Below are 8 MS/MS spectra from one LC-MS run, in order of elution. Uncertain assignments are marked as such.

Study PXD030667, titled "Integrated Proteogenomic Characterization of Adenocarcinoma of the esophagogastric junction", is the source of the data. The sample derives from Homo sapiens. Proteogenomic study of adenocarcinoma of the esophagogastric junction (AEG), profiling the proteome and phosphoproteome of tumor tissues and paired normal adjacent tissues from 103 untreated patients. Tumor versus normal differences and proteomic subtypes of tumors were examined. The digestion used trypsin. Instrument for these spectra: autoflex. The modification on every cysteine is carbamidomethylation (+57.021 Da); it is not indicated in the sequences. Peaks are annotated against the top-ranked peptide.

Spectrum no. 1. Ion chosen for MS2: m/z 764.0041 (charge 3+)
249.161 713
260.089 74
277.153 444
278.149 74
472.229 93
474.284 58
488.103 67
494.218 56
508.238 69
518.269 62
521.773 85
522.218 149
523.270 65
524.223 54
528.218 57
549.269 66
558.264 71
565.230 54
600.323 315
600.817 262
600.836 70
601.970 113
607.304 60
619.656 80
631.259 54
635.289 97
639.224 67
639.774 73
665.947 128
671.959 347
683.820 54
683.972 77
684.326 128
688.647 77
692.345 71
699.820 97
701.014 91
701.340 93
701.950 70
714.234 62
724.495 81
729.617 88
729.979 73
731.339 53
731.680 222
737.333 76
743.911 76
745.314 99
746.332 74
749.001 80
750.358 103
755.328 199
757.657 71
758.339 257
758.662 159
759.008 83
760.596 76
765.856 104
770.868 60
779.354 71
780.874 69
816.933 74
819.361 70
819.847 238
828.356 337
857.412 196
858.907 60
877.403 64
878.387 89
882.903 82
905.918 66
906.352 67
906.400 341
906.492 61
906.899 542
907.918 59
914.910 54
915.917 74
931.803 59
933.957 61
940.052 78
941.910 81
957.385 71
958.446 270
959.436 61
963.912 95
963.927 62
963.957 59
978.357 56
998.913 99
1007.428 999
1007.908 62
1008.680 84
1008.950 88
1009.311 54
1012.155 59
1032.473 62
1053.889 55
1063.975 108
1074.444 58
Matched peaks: {"523.270": "y(4)", "600.323": "y(11)++", "683.820": "y(12)++ +S[+79.9663]", "828.356": "y(14)++ +EC", "906.400": "y(16)++ +GV", "963.912": "y(17)++ +D", "1007.428": "y(18)++ +S", "671.959": "y(18)+++", "1063.975": "y(19)++ +I", "277.153": "b(2) +YI", "755.328": "y(13)-NH3++", "819.847": "y(14)-NH3++", "857.412": "y(16)-H3PO4++", "958.446": "y(18)-H3PO4++", "998.913": "y(18)-NH3++", "746.332": "b(7)-H2O", "249.161": "a(2)", "731.339": "prec-H3PO4+++", "906.899": "y(16)++ 13C"}
Call: YISDGVECS[+79.9663]PPASPARPNHR 0.85; something else 0.15
Intensity explained: 45%
Protein: MARVEL domain-containing protein 2 (MARVELD2, Q8N4S9)
Measured neutral mass: 2288.990 Da

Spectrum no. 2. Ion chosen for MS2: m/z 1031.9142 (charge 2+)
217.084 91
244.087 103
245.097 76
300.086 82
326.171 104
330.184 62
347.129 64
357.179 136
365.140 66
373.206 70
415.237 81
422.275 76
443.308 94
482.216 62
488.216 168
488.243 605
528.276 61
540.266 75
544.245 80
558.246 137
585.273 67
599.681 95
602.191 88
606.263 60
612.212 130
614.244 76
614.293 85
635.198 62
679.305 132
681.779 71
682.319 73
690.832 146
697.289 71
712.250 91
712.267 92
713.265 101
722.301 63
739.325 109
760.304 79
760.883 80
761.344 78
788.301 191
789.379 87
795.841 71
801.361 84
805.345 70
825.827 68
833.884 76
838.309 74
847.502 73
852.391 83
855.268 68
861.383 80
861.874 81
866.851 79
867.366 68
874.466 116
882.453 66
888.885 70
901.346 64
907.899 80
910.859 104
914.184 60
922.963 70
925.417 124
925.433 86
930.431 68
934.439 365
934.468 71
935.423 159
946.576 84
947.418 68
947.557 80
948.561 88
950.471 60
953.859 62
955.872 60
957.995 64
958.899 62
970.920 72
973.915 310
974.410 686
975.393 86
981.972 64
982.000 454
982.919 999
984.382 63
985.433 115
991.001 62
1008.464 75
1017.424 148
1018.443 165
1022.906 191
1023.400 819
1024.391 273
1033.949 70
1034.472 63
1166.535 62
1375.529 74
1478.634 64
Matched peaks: {"488.243": "y(4)", "712.267": "y(6) +GS[+79.9663]", "357.179": "b(3) +QDI", "488.216": "b(4) +M", "585.273": "b(5) +P", "788.301": "b(13)++", "901.346": "b(15)++ +PE", "614.293": "y(6)-H3PO4", "739.325": "y(13)-H3PO4++", "861.383": "y(15)-H3PO4++", "697.289": "b(6)-NH3", "1166.535": "b(10)-H2O", "982.919": "prec-H3PO4++", "1022.906": "prec-H2O++", "1023.400": "prec-NH3++", "326.171": "int PEV"}
Call: QDIMPEVDKQS[+79.9663]GS[+79.9663]PESR 0.85; something else 0.15
Intensity explained: 31%
Protein: Nuclear receptor coactivator 7 (NCOA7, Q8NI08)
Measured neutral mass: 2061.814 Da

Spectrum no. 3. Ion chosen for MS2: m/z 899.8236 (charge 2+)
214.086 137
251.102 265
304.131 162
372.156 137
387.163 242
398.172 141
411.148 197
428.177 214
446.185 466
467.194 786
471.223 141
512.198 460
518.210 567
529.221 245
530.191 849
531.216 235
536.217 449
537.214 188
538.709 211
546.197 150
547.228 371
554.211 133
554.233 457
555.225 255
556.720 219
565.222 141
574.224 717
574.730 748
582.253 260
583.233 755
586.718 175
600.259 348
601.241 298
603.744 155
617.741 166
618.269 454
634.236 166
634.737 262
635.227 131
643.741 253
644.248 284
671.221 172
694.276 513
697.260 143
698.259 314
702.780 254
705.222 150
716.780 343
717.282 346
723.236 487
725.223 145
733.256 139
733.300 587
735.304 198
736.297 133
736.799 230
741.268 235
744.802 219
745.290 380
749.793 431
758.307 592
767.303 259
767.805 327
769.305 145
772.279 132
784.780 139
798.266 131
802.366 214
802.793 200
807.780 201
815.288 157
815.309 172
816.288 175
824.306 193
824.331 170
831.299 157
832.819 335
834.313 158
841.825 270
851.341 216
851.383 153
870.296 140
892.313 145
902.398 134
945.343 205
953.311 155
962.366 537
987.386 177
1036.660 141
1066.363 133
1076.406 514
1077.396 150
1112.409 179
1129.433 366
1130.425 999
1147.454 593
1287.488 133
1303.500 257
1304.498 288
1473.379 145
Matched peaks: {"251.102": "y(2) +TM", "398.172": "y(3) +F", "723.236": "y(6) +ASS[+79.9663]", "1066.363": "y(9) +NDN", "446.185": "b(4)", "547.228": "b(5) +T", "618.269": "b(6) +A", "733.300": "b(7) +D", "962.366": "b(9) +ND", "1076.406": "b(10) +N", "1147.454": "b(11) +A", "467.194": "y(4)-H3PO4", "554.233": "y(5)-H3PO4", "705.222": "y(6)-H2O", "428.177": "b(4)-H2O", "529.221": "b(5)-H2O", "600.259": "b(6)-H2O", "601.241": "b(6)-NH3", "945.343": "b(9)-NH3", "1129.433": "b(11)-H2O", "1130.425": "b(11)-NH3", "1303.500": "b(13)-H3PO4", "1304.498": "b(13)-H3PO4 13C"}
Call: QTSETADNDNASS[+79.9663]FTM 0.98
Intensity explained: 32%
Protein: C-C chemokine receptor type 6 (CCR6, P51684)
Measured neutral mass: 1797.633 Da

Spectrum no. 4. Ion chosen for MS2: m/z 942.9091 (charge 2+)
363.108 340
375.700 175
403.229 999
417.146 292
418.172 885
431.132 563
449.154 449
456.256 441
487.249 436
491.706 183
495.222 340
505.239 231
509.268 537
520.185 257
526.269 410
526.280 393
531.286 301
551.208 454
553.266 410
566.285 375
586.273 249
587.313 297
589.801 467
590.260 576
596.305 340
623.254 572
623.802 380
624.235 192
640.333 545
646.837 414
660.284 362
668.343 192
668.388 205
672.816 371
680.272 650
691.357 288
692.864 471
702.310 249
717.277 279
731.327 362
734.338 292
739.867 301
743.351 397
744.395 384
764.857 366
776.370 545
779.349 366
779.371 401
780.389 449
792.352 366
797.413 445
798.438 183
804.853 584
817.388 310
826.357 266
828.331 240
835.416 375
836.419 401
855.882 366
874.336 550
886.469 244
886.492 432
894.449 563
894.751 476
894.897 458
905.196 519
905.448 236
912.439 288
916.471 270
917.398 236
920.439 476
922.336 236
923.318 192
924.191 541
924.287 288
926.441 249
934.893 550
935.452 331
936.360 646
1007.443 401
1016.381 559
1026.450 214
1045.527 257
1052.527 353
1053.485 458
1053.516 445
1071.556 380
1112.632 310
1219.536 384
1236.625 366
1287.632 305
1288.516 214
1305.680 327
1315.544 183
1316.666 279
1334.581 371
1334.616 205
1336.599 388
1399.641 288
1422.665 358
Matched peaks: {"403.229": "y(3) +EVR", "531.286": "y(4) +Q", "744.395": "y(7) +AAA", "886.469": "y(9) +AA", "1053.485": "y(10) +S[+79.9663]", "1334.616": "y(13) +PSP", "551.208": "b(6)", "797.413": "y(8)-H2O", "1052.527": "y(11)-H3PO4", "1219.536": "y(12)-H2O", "1236.625": "y(13)-H3PO4", "702.310": "y(14)-H2O++", "779.371": "y(16)-H3PO4++", "836.419": "y(18)-H3PO4++", "717.277": "b(8)-H2O"}
Call: DGGFSSPSPS[+79.9663]AAAAAQEVR 0.65; DGGFSSPS[+79.9663]PSAAAAAQEVR 0.35
The fragments leave the site open.
Protein: Cullin-4B (CUL4B, Q13620)
Measured neutral mass: 1883.804 Da

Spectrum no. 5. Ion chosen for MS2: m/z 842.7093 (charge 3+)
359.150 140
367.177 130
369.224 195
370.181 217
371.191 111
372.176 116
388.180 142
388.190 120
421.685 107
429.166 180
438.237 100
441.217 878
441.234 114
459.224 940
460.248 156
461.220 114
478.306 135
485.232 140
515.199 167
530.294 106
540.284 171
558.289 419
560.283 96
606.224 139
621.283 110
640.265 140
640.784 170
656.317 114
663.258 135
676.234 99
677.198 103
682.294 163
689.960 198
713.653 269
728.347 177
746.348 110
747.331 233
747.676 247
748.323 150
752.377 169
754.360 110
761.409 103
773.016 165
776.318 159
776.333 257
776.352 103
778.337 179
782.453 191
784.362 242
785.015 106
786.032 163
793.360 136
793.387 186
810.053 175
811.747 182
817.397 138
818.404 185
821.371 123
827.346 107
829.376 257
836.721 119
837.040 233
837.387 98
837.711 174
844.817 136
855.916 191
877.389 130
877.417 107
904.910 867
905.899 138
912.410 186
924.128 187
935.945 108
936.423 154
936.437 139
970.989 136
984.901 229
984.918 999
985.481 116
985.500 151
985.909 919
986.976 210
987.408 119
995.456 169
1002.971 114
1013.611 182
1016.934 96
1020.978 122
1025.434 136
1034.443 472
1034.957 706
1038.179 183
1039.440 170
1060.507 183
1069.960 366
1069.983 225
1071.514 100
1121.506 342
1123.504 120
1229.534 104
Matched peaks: {"369.224": "y(3) +PPR", "912.410": "y(8)", "776.333": "y(14)++", "904.910": "y(17)++ +GSL", "984.918": "y(18)++ +C", "1034.443": "y(19)++ +V", "1069.983": "y(20)++ +A", "713.653": "y(20)+++", "747.331": "y(21)+++ +T", "388.190": "b(3) +[+42.0106]-MLT", "459.224": "b(4) +A", "558.289": "b(5) +V", "438.237": "y(4)-H3PO4", "855.916": "y(17)-H3PO4++", "935.945": "y(18)-H3PO4++", "985.481": "y(19)-H3PO4++", "1025.434": "y(19)-H2O++", "1020.978": "y(20)-H3PO4++", "1071.514": "y(21)-H3PO4++", "370.181": "b(3)-H2O", "441.217": "b(4)-H2O", "540.284": "b(5)-H2O", "810.053": "prec-H3PO4+++", "836.721": "prec-H2O+++", "837.040": "prec-NH3+++"}
Call: [+42.0106]-MLTAVCGSLGSQHTEAPHAS[+79.9663]PPR 0.75; [+42.0106]-MLTAVCGSLGSQHT[+79.9663]EAPHASPPR 0.10; something else 0.15
The fragments leave the site open.
Protein: Transcription factor Sp6 (SP6, Q3SY56)
Measured neutral mass: 2525.106 Da

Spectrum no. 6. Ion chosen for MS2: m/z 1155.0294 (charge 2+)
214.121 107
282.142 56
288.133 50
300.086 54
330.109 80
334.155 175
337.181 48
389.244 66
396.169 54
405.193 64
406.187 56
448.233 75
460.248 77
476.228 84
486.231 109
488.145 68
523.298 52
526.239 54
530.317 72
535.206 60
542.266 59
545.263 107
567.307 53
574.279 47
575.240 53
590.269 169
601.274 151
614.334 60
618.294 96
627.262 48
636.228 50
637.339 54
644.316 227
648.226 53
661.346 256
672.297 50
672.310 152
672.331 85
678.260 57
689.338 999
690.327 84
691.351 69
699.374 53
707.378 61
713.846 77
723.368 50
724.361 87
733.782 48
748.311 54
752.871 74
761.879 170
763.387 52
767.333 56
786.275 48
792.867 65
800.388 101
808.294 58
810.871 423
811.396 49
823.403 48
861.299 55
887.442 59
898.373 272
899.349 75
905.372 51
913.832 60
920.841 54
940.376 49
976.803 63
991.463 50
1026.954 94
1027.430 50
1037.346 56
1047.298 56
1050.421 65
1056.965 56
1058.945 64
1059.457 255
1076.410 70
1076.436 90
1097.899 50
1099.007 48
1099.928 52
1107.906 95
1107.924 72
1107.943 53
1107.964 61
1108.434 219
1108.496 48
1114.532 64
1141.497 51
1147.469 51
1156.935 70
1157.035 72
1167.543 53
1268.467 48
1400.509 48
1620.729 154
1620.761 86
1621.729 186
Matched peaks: {"460.248": "y(4)", "898.373": "y(8)", "1620.729": "y(15)", "810.871": "y(15)++", "334.155": "b(2) +FW", "405.193": "b(3) +A", "476.228": "b(4) +A", "590.269": "b(5) +N", "689.338": "b(6) +V", "800.388": "y(8)-H3PO4", "761.879": "y(15)-H3PO4++", "672.310": "b(6)-NH3", "448.233": "a(4)", "661.346": "a(6)", "1621.729": "y(15) 13C"}
Call: FWAANVPPSEALQPSSS[+79.9663]PSTR 0.60; FWAANVPPSEALQPSS[+79.9663]SPSTR 0.15; FWAANVPPSEALQPS[+79.9663]SSPSTR 0.10; something else 0.15
The fragments leave the site open.
Protein: Arf-GAP with Rho-GAP domain, ANK repeat and PH domain-containing protein 1 (ARAP1, Q96P48)
Measured neutral mass: 2308.044 Da

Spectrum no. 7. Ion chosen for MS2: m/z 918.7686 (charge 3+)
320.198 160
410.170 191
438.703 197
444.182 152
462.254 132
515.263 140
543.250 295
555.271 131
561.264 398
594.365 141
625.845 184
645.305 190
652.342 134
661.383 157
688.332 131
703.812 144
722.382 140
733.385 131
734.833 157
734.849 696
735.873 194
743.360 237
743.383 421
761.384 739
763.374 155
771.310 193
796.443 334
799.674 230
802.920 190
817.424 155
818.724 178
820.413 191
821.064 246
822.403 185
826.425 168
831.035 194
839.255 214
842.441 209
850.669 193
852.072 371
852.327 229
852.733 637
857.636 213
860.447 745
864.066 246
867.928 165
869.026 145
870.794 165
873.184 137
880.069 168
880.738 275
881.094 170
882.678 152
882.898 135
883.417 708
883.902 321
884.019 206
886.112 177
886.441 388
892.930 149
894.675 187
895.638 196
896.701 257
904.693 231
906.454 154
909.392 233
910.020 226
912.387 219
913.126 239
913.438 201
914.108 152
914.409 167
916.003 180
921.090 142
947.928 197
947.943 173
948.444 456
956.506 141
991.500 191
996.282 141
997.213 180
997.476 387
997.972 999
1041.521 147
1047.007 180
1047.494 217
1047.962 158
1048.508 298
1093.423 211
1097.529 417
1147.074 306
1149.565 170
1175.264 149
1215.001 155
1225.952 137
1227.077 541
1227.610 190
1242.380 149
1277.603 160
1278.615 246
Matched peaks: {"796.443": "y(7)", "734.849": "y(13)++", "883.417": "y(16)++ +PEA", "947.943": "y(17)++ +E", "997.476": "y(18)++ +V", "1047.007": "y(19)++ +V", "1097.529": "y(20)++ +T", "1147.074": "y(21)++ +V", "1227.077": "y(22)++ +C", "1277.603": "y(23)++ +T", "852.072": "y(23)+++", "561.264": "b(5)", "761.384": "b(7) +TV", "860.447": "b(8) +V", "743.383": "b(7)-H2O", "842.441": "b(8)-H2O", "886.112": "prec-H3PO4+++", "886.441": "prec-H3PO4+++ 13C"}
Call: TVTCVTVVEPEAPPS[+79.9663]PDVLQAATHR 0.90
Intensity explained: 31%
Protein: PHD and RING finger domain-containing protein 1 (PHRF1, Q9P1Y6)
Measured neutral mass: 2753.284 Da

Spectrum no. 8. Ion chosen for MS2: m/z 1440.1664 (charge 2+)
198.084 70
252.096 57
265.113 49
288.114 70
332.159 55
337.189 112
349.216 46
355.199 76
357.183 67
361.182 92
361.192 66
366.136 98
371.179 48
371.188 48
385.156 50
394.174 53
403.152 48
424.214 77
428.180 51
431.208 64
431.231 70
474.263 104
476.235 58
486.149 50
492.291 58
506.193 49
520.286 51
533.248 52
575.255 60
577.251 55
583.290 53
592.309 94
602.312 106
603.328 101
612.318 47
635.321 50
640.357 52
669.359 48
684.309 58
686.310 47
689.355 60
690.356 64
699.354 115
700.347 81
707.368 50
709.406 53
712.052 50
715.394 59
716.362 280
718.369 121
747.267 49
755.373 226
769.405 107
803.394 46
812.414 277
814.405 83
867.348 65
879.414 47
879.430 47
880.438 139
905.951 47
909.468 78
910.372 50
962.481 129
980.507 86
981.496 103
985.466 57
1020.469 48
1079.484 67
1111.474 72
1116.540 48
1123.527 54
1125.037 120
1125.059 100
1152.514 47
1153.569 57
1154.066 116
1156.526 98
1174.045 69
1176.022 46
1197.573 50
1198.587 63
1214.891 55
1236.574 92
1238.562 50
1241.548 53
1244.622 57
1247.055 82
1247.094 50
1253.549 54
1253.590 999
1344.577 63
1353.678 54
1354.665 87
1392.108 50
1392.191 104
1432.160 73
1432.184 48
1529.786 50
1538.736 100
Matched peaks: {"361.182": "y(3) +EGR", "474.263": "y(4) +L", "716.362": "y(6) +NQ", "879.430": "y(7) +Y", "1156.526": "y(9) +YN", "1253.590": "y(10) +P", "985.466": "y(17)++", "1174.045": "y(20)++ +PLS[+79.9663]", "476.235": "b(5)", "533.248": "b(6) +G", "1241.548": "b(12)", "699.354": "y(6)-NH3", "1236.574": "y(10)-NH3", "1125.059": "y(20)-H3PO4++", "1153.569": "y(21)-H3PO4++", "371.188": "b(4)-H2O", "812.414": "b(9)-H3PO4", "909.468": "b(10)-H3PO4", "980.507": "b(11)-H3PO4", "1244.622": "b(13)-H3PO4", "332.159": "int PAY", "355.199": "int ISGP", "1154.066": "y(21)-H3PO4++ 13C"}
Call: TSSISGPLS[+79.9663]PAYTGQVPYNYNQLEGR 0.95
Intensity explained: 37%
Protein: Isoform 2 of Spectrin beta chain, non-erythrocytic 1 (SPTBN1, Q01082-3)
Measured neutral mass: 2878.318 Da